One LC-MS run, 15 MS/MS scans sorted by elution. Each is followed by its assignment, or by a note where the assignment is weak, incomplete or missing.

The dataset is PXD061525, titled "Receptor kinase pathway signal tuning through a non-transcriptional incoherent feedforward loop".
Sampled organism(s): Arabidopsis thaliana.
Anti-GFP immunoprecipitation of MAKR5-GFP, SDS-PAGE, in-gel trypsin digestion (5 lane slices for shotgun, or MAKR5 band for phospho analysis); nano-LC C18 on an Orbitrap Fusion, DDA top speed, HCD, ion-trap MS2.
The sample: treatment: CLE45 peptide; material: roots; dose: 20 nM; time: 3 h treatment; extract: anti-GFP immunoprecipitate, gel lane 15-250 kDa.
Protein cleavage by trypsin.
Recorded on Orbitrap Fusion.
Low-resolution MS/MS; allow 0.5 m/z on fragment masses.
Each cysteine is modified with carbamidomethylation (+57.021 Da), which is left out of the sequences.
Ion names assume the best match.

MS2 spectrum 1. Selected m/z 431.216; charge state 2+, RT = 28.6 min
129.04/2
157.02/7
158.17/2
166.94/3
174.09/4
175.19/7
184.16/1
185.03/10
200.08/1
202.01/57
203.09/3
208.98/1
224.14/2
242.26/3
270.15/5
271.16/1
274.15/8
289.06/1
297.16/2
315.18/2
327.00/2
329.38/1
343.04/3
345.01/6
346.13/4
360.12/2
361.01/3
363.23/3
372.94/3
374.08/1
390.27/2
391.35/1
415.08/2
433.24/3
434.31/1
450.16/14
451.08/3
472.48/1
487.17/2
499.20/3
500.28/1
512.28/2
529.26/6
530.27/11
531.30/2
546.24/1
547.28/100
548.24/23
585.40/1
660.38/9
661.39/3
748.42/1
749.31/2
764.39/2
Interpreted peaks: y1+ 175.19, y3+ 363.23, y4+ 450.16, y5+ 547.28, y5++ 274.15, y6+ 660.38, b2+ 202.01, b3+ 315.18, b5+ 499.20, y4-NH3+ 433.24, y5-H2O+ 529.26, y5-NH3+ 530.27, b2-NH3+ 185.03, a2+ 174.09, y4-NH3+ isotope 434.31, y4+ isotope 451.08, y5-NH3+ isotope 531.30, y5+ isotope 548.24, y6+ isotope 661.39
Rank 1: SNIPSGMR (99%)
Mods: none; Elemental formula: C34H60N12O12S; Theoretical neutral mass: 860.4174 Da; Explained intensity: 78%; Bond coverage: 5 of 7; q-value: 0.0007; Protein's organism: Arabidopsis thaliana

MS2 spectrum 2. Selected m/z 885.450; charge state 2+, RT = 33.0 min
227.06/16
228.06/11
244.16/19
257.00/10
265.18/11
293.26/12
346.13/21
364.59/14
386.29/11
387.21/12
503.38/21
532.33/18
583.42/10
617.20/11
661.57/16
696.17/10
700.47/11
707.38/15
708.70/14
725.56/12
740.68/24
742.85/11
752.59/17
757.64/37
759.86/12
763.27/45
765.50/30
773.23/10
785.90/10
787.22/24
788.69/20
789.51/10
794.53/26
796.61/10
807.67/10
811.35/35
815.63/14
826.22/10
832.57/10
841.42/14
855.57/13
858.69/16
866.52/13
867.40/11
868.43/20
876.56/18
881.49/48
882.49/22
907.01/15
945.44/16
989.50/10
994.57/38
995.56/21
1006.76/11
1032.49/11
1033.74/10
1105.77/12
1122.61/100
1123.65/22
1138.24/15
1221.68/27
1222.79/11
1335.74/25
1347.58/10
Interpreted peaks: y2+ 227.06, y7+ 707.38, y8+ 794.53, y9+ 881.49, y10+ 994.57, y11+ 1122.61, y12+ 1221.68, y13+ 1335.74, b2+ 293.26, b13+ 1347.58, b3-H2O+ 346.13, a2+ 265.18, p-H2O++ 876.56, y9+ isotope 882.49, y10+ isotope 995.56, y11+ isotope 1123.65, y12+ isotope 1222.79
Rank 1: EYAANVQLSSGARPVHA (99%)
Mods: none; Elemental formula: C76H120N24O25; Theoretical neutral mass: 1768.8856 Da; Explained intensity: 38%; Bond coverage: 10 of 16; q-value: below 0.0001; Protein's organism: Arabidopsis thaliana

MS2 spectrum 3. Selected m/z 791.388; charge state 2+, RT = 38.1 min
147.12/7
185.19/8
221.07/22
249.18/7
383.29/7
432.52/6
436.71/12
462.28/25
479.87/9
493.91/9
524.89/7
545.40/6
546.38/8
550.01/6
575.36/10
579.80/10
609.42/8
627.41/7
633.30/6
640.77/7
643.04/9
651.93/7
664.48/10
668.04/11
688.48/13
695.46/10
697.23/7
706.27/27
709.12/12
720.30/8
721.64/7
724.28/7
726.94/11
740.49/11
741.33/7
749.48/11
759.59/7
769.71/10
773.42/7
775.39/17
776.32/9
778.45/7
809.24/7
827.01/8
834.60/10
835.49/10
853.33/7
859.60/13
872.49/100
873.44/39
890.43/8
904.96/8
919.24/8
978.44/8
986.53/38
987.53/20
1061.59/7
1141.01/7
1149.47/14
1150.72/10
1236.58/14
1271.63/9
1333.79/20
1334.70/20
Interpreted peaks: y6+ 575.36, y7+ 688.48, y8+ 775.39, y9+ 872.49, y9++ 436.71, y10+ 986.53, y10++ 493.91, y11+ 1149.47, y13+ 1333.79, b2+ 249.18, a2+ 221.07, y12+ or b12+ 1236.58, y8+ isotope 776.32, y9+ isotope 873.44, y10+ isotope 987.53, y13+ isotope 1334.70
Rank 1: TFPSYNPSIGATGNR (99%)
Mods: none; Elemental formula: C69H104N20O23; Theoretical neutral mass: 1580.7583 Da; Explained intensity: 46%; Bond coverage: 7 of 14; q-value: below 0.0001

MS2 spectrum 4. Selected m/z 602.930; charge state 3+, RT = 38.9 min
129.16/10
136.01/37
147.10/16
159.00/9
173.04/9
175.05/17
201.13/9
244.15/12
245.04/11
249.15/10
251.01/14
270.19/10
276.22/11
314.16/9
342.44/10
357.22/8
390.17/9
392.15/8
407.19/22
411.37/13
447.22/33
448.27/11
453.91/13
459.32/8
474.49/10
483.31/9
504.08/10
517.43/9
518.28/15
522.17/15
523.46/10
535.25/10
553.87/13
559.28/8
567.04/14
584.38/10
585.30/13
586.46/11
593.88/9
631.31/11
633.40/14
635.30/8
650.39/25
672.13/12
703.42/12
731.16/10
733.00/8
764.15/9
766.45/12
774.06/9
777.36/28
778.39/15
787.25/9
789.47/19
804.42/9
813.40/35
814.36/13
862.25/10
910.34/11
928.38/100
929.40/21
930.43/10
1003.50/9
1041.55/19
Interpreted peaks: y1+ 147.10, y2+ 276.22, y3+ 407.19, y4+ 535.25, y5+ 650.39, y6+ 813.40, y7+ 928.38, y8+ 1041.55, y10++ 631.31, y1-H2O+ 129.16, y3-NH3+ 390.17, b6-H2O+ 585.30, a2+ 201.13, y4-NH3+ or a5+ 518.28, b7+ or b13++ 766.45, immonium Y 136.01, y6+ isotope 814.36, y7+ isotope 929.40
Rank 1: LDESTGYIDYDQMEK (99%)
Mods: none; Elemental formula: C77H115N17O31S; Theoretical neutral mass: 1805.7666 Da; Explained intensity: 42%; Bond coverage: 9 of 14; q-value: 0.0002

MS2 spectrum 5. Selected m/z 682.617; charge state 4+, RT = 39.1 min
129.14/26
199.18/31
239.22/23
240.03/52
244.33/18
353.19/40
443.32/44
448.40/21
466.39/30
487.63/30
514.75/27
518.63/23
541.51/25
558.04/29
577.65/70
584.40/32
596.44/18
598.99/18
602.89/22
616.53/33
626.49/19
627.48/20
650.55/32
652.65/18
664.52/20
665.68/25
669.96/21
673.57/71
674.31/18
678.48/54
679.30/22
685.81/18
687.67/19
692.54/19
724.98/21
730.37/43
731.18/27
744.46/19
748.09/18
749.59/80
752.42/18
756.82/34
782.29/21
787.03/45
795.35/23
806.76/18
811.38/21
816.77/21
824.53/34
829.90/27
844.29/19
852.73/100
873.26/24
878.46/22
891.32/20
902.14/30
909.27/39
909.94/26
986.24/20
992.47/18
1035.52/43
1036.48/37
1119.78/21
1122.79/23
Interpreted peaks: y4+ 443.32, y11++ 616.53, y15++ 852.73, y16++ 909.27, y18+++ 687.67, y21+++ 787.03, y22+++ 824.53, b3-NH3+ 353.19, y1-H2O+ or b2++ 129.14, y13++ or y19+++ 730.37, p-H2O++++ 678.48
Rank 1: QQLLGQDKIDEVELVEGRPHPAQK (90%)
Mods: none; Elemental formula: C118H195N35O39; Theoretical neutral mass: 2726.4351 Da; Explained intensity: 25%; Bond coverage: 7 of 23; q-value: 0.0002

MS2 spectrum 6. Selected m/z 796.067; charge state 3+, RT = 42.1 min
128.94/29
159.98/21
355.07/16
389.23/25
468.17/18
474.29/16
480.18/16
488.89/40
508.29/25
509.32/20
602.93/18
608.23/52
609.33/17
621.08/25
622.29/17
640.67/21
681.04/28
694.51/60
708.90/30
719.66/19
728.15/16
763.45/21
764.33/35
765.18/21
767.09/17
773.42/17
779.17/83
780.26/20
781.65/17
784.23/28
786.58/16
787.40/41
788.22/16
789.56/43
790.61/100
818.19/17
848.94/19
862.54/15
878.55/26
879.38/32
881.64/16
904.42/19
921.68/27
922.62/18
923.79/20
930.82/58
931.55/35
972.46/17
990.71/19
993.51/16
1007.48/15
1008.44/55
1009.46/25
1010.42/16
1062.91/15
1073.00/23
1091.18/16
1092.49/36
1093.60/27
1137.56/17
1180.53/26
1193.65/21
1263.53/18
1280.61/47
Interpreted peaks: y11+ 1280.61, y11++ 640.67, y17++ 1008.44, b9+ 993.51, y6-NH3+ 773.42, b4-NH3+ 355.07, b5-NH3+ 468.17
Rank 1: NGSLLHEELIACSDGKYNPIR (50%)

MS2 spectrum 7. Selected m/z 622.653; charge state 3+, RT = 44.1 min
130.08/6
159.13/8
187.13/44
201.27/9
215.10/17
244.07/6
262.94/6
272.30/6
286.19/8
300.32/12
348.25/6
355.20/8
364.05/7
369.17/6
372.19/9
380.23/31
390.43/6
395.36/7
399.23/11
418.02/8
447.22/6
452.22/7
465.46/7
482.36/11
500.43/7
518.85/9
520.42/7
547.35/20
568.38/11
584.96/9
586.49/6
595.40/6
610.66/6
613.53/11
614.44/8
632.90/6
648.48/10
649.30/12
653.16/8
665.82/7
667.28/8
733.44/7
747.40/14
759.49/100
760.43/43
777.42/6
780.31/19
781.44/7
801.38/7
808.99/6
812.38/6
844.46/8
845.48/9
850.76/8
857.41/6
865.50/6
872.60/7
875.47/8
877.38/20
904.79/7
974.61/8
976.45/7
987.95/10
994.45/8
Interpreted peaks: y10+ 994.45, y16++ 747.40, b4++ 187.13, b9+ 759.49, b9++ 380.23, b10+ 872.60, b11++ 465.46, b4-H2O+ 355.20, b9+ isotope 760.43
Rank 1: DGVTGGGTNIGEAVTAPPPR (45%) / TILSSETM[+15.9949]DIPDSVTIK (30%)
More than one peptide fits the precursor and some of the fragments.

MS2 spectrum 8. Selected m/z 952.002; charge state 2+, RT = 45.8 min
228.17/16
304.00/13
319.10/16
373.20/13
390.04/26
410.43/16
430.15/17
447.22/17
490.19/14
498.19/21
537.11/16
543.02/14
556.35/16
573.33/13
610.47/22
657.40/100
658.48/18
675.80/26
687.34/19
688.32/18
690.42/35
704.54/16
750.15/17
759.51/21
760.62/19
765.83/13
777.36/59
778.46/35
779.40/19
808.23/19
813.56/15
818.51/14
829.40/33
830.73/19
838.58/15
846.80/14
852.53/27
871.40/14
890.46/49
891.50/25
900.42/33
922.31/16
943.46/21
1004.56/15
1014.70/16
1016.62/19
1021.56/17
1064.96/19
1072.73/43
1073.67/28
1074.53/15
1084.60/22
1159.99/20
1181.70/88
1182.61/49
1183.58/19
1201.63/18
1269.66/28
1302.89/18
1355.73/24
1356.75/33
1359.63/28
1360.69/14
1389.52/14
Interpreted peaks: y6+ 657.40, y8+ 829.40, y9+ 900.42, y11+ 1084.60, y11++ 543.02, y12+ 1181.70, y14+ 1355.73, b9+ 890.46, y6+ isotope 658.48, b9+ isotope 891.50, y12+ isotope 1182.61
Rank 1: FLSSLSSPALAGDPSAINR (90%)
Mods: none; Elemental formula: C83H135N23O28; Theoretical neutral mass: 1901.9847 Da; Explained intensity: 30%; Bond coverage: 7 of 18; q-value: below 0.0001

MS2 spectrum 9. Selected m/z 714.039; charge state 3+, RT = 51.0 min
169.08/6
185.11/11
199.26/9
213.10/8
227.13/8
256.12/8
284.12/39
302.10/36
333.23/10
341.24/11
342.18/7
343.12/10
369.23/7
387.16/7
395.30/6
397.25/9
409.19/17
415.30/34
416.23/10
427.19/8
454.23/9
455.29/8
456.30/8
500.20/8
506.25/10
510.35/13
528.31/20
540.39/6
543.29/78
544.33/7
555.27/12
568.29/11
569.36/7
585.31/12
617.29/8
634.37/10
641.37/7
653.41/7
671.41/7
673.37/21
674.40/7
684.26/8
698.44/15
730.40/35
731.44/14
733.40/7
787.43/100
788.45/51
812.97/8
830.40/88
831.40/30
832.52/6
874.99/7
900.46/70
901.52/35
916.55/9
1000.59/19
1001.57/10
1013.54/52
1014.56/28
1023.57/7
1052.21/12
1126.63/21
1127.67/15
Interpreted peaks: y4+ 506.25, y5+ 634.37, y6+ 733.40, y7+ 830.40, y9+ 1000.59, b5+ 585.31, b6+ 698.44, y5-NH3+ 617.29, b4-H2O+ 454.23, b5-NH3+ 568.29, b9-H2O+ 1023.57, y7+ isotope 831.40, y9+ isotope 1001.57
Rank 1: LEDNLLIETVGIPVQDDEK (90%)
Mods: none; Elemental formula: C93H154N22O35; Theoretical neutral mass: 2139.0947 Da; Explained intensity: 20%; Bond coverage: 7 of 18; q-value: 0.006; Protein's organism: Arabidopsis thaliana

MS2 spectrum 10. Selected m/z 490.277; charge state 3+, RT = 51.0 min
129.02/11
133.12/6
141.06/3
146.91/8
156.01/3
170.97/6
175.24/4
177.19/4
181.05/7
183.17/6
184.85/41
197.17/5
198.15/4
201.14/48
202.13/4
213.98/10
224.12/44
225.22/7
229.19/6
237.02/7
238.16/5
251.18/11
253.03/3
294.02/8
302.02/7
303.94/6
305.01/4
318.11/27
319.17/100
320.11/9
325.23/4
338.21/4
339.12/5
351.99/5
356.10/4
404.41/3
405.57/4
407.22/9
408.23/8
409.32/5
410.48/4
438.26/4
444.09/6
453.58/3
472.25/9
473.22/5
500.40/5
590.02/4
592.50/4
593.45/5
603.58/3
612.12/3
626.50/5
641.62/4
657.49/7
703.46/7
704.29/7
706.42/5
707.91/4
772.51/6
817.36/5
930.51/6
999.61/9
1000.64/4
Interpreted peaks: y3+ 407.22, y5+ 657.49, y6+ 772.51, y8+ 999.61, y8++ 500.40, b2+ 229.19, y1-H2O+ 129.02, a2+ 201.14, y8+ isotope 1000.64
Rank 1: DIQLNLDHILFK (98%)
Mods: none; Elemental formula: C68H109N17O19; Theoretical neutral mass: 1467.8086 Da; Explained intensity: 18%; Bond coverage: 5 of 11; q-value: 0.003

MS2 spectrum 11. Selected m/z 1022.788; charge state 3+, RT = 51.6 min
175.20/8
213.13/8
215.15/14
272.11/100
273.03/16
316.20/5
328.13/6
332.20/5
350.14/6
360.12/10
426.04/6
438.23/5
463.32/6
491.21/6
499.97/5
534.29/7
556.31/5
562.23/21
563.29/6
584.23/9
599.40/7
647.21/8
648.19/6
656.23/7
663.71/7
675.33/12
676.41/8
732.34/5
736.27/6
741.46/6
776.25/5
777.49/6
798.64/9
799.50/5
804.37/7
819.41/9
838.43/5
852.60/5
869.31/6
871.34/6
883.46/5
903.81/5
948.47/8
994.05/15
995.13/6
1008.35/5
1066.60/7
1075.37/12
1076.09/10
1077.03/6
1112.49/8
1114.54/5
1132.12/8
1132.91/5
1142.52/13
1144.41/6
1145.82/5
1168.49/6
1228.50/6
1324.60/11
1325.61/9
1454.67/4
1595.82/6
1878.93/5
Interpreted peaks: y1+ 175.20, y2+ 272.11, y5+ 599.40, y6+ 656.23, y7+ 819.41, y8+ 948.47, y10+ 1142.52, y14+ 1595.82, y14++ 798.64, y17++ 994.05, y18++ 1075.37, y19++ 1132.12, b7+ 804.37, y18-H2O++ 1066.60, b5-H2O+ 584.23, b11-H2O+ 1324.60, a2+ 215.15, b11-H2O+ isotope 1325.61
Rank 1: EIPDFMALYFDEPDIQGHEYGPDDPR (90%)
Mods: none; Elemental formula: C138H192N32O46S; Theoretical neutral mass: 3065.3389 Da; Explained intensity: 46%; Bond coverage: 11 of 25; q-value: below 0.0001

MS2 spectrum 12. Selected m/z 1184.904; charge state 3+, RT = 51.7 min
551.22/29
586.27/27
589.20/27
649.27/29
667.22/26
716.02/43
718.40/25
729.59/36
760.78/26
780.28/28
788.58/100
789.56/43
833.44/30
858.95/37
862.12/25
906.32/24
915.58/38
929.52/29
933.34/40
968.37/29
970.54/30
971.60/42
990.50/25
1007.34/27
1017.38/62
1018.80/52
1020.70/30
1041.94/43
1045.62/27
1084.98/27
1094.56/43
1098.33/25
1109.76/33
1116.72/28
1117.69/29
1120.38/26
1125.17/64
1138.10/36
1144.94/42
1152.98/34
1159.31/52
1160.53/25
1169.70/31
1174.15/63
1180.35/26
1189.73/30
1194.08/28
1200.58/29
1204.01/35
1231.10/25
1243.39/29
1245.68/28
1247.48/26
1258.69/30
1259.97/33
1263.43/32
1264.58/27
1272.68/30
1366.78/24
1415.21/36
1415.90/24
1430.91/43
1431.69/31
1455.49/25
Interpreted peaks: y14+ 1430.91, y14++ 716.02, b10+ 1045.62, y24-H2O++ 1180.35, y8+ or b7+ 788.58, b12-H2O+ or y25-H2O++ 1245.68
Rank 1: ETLEMLASLGMSDTSGISAVEPQQAM[+15.9949]APIAAFGGR (55%)

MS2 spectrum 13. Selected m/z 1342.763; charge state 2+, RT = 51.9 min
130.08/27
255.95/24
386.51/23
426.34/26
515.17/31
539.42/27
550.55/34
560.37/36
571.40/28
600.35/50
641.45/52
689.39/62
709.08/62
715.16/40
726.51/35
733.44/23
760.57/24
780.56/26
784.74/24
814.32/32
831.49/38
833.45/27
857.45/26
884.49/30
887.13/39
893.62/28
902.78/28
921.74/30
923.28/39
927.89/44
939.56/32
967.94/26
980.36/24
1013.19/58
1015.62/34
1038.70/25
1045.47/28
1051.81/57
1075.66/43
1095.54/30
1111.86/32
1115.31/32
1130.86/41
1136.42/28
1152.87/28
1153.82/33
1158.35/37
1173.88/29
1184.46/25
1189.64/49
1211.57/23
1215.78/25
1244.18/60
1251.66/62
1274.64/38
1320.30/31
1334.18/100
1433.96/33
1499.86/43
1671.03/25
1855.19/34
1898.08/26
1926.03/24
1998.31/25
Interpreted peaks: y6+ 560.37, y7+ 689.39, y8+ 760.57, y9+ 831.49, y11+ 1015.62, y17+ 1671.03, b5+ 426.34, b8+ 641.45, b19++ 927.89, y1-NH3+ 130.08, a9+ 726.51, p-H2O++ 1334.18
Rank 1: ALALGASGIFIGRPVVFALAAEGEAGVK (90%)
Mods: none; Elemental formula: C124H202N32O34; Theoretical neutral mass: 2683.5061 Da; Explained intensity: 22%; Bond coverage: 8 of 27; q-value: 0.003

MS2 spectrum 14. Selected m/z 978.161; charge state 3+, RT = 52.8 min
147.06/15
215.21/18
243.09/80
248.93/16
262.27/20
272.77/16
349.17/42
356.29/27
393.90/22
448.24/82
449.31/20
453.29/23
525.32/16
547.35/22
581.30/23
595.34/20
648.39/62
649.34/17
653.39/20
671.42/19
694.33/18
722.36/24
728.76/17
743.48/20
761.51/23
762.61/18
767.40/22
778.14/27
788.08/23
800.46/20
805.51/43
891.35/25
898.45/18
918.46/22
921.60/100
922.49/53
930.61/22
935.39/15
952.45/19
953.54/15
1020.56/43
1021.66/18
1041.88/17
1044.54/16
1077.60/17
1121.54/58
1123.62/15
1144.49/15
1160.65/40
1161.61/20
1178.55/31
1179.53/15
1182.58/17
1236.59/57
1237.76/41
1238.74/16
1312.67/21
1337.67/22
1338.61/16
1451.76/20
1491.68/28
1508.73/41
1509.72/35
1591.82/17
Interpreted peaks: y1+ 147.06, y2+ 262.27, y3+ 349.17, y4+ 448.24, y5+ 547.35, y6+ 648.39, y7+ 761.51, y8+ 921.60, y9+ 1020.56, y10+ 1121.54, y11+ 1236.59, y12+ 1337.67, y13+ 1451.76, y14+ 1508.73, b2+ 243.09, b3+ 356.29, b4+ 453.29, b6+ 653.39, b7+ 767.40, b8+ 930.61, b9+ 1077.60, b10+ 1178.55, y7-H2O+ 743.48, y14-NH3+ 1491.68, b10-H2O+ 1160.65, a2+ 215.21, y4+ isotope 449.31, y6+ isotope 649.34, y8+ isotope 922.49, y9+ isotope 1021.66, b10+ isotope 1179.53, y11+ isotope 1237.76, y12+ isotope 1338.61, y14+ isotope 1509.72
Rank 1: LELPLSNYFTFVGNTDTVCLTVVSDK (99%)
Mods: only the fixed ones; Elemental formula: C132H206N30O43S; Theoretical neutral mass: 2931.4576 Da; Explained intensity: 66%; Bond coverage: 22 of 25; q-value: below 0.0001

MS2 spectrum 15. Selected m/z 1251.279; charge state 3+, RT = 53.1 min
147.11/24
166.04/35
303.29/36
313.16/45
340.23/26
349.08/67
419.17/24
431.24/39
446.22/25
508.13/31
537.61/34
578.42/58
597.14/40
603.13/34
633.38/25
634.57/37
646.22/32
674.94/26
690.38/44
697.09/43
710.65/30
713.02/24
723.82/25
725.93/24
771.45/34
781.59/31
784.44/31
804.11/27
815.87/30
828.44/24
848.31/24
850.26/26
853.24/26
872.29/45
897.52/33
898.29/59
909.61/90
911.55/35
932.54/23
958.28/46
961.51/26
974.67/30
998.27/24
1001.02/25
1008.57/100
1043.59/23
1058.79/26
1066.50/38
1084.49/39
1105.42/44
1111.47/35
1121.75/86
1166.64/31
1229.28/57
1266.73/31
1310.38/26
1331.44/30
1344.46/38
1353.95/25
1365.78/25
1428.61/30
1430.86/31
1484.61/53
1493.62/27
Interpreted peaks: y1+ 147.11, y3+ 303.29, y5+ 431.24, y6+ 578.42, y9+ 909.61, y10+ 1008.57, y11+ 1121.75, y12++ 597.14, y23++ 1105.42, y30++ 1428.61, b9+ 897.52
Rank 1: VM[+15.9949]PNTPAAVGEAASVMSLGTGATEEDGAIVAM[+15.9949]LFGAVGK (85%)
Mods: oxidation on M2 and oxidation on M32; Elemental formula: C160H263N41O56S3; Theoretical neutral mass: 3750.8155 Da; Explained intensity: 25%; Bond coverage: 10 of 38; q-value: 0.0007